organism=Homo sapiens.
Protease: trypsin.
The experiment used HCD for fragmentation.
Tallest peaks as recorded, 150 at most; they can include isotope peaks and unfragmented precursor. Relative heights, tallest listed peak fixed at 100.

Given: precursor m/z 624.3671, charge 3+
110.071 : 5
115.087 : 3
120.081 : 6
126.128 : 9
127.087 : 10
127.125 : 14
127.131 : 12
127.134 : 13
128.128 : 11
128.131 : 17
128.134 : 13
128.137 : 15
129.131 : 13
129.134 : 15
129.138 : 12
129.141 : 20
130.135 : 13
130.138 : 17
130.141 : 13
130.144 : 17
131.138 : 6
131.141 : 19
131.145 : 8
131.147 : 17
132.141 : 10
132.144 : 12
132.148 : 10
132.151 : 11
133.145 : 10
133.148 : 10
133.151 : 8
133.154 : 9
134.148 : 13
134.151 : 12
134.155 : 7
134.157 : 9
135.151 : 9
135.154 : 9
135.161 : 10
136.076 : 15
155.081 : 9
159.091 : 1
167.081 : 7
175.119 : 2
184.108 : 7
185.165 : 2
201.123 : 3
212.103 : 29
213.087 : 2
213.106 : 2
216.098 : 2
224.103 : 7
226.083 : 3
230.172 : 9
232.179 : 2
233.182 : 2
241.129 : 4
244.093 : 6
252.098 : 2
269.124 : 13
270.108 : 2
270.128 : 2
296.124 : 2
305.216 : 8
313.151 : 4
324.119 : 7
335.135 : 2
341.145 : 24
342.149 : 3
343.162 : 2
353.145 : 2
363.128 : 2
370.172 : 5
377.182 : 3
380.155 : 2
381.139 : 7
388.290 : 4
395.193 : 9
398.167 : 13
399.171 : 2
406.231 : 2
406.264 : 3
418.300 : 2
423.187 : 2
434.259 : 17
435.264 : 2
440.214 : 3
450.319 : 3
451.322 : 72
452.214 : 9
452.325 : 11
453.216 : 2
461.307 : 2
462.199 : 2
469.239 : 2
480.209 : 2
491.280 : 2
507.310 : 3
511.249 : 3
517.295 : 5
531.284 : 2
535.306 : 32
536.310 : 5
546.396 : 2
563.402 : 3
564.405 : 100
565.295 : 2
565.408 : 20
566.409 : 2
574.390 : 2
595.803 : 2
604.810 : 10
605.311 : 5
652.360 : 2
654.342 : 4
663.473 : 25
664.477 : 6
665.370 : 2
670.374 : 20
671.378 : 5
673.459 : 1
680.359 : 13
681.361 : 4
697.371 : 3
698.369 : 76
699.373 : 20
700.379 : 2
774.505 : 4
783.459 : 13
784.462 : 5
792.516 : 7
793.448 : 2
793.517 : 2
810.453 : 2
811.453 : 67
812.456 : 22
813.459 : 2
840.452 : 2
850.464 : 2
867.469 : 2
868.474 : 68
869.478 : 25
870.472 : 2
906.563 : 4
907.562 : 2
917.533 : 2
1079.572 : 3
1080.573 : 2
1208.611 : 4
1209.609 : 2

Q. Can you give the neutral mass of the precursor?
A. It comes to 1870.079 Da, via (m/z − 1.00728) × 3.

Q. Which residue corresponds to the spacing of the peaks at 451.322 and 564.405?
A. The two peaks differ by 113.083; this matches leucine or isoleucine (L/I), residue mass 113.084.

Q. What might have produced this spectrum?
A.
1. (+304.21)-ETYLGPNEVLK(+304.21) (confidence 99%)

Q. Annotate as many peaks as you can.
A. 126.128 reporter ion, 127.087 internal GP-CO, 127.125 reporter ion, 127.131 reporter ion, 127.134 reporter ion, 128.128 reporter ion, 128.131 reporter ion, 128.134 reporter ion, 128.137 reporter ion, 129.131 reporter ion, 129.134 reporter ion, 129.138 reporter ion, 129.141 reporter ion, 130.135 reporter ion, 130.138 reporter ion, 130.141 reporter ion, 130.144 reporter ion, 131.138 reporter ion, 131.141 reporter ion, 131.145 reporter ion, 131.147 reporter ion, 132.141 reporter ion, 132.144 reporter ion, 132.148 reporter ion, 132.151 reporter ion, 133.145 reporter ion, 133.148 reporter ion, 133.151 reporter ion, 133.154 reporter ion, 134.148 reporter ion, 134.151 reporter ion, 134.155 reporter ion, 134.157 reporter ion, 135.151 reporter ion, 135.154 reporter ion, 135.161 reporter ion, 136.076 immonium Y, 155.081 internal GP, 184.108 internal PN-CO, 212.103 internal PN, 213.106 internal PN 13C, 216.098 internal NE-CO, 226.083 internal NE-H2O, 244.093 internal NE, 269.124 internal GPN, 270.128 internal GPN 13C, 305.216 whole tag, 341.145 internal PNE, 342.149 internal PNE 13C, 343.162 internal NEV, 398.167 internal GPNE, 399.171 internal GPNE 13C, 406.264 a1, 434.259 b1, 435.264 b1 13C, 440.214 internal PNEV, 451.322 y1, 452.325 y1 13C, 507.310 a2, 517.295 b2-H2O, 535.306 b2, 536.310 b2 13C, 546.396 y2-H2O, 564.405 y2, 565.408 y2 13C, 566.409 y2 13C2, 663.473 y3, 664.477 y3 13C, 670.374 a3, 671.378 a3 13C, 680.359 b3-H2O, 681.361 b3-H2O 13C, 698.369 b3, 699.373 b3 13C, 700.379 b3 13C2, 774.505 y4-H2O, 783.459 a4, 784.462 a4 13C, 792.516 y4, 793.448 b4-H2O, 793.517 y4 13C, 811.453 b4, 812.456 b4 13C, 813.459 b4 13C2, 850.464 b5-H2O, 868.474 b5, 869.478 b5 13C, 906.563 y5, 907.562 y5 13C, 1079.572 b7, 1080.573 b7 13C, 1208.611 b8, 1209.609 b8 13C